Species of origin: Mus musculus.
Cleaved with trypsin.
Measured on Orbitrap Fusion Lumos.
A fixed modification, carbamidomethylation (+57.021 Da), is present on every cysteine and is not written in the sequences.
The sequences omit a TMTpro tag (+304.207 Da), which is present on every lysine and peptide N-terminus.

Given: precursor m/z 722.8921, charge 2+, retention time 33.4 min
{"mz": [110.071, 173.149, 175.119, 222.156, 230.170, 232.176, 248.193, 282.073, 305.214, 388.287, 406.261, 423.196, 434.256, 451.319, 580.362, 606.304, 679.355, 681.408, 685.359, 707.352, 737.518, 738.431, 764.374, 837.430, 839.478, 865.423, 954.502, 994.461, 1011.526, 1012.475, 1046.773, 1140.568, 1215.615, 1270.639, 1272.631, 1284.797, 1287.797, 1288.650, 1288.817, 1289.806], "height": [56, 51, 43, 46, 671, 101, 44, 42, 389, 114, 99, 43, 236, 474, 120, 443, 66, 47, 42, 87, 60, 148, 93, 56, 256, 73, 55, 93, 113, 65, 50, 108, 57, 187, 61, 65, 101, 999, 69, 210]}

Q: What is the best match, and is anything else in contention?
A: EGDTGTEK [99%]

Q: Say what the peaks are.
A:
- y1, 451.32
- y2, 580.36
- y3, 681.41
- y4, 738.43
- y5, 839.48
- y6, 954.50
- y7, 1011.53
- b1, 434.26
- b3, 606.30
- b4, 707.35
- b5, 764.37
- b6, 865.42
- b7, 994.46
- a1, 406.26
- a4, 679.36
- a6, 837.43
- cleaved tag, 305.21

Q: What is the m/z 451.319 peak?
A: m/z 451.319: y1, the last residue (K), charge 1+.

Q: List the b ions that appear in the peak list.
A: b1, b3, b4, b5, b6 and b7.

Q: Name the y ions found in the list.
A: y1, y2, y3, y4, y5, y6 and y7.

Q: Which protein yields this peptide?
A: High mobility group nucleosome-binding domain-containing protein 5 (Hmgn5, Q9JL35), residues 203 to 210.